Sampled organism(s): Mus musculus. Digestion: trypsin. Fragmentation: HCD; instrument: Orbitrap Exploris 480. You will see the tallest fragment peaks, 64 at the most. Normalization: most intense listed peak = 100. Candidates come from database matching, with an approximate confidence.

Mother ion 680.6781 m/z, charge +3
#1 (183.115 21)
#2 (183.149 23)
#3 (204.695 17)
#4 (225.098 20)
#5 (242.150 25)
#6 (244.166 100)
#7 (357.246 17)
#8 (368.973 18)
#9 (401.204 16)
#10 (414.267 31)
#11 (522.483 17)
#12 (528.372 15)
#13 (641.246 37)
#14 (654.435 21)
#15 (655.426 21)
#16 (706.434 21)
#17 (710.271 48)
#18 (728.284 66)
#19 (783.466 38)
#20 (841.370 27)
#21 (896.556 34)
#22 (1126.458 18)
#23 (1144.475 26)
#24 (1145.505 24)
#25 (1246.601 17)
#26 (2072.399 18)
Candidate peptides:
1. HSVDSDSLSSELQQLGLPK 0.99
PTMs: none | Theoretical neutral mass: 2039.0171 Da | Matched intensity: 66% | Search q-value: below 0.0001 | Measured neutral mass: 2039.012 Da | Residues whose order the peaks leave open: H1-S2, V3-D6, S9-E11, Q13-L15, P18-K19
What each peak is: b2+ 225.10 | int. LQ 242.15 | y2+ 244.17 | y3+ 357.25 | y4+ 414.27 | b6+ 641.25 | b7-H2O+ 710.27 | b7+ 728.28 | y7+ 783.47 | b8+ 841.37 | y8+ 896.56 | b11-H2O+ 1126.46 | b11+ 1144.48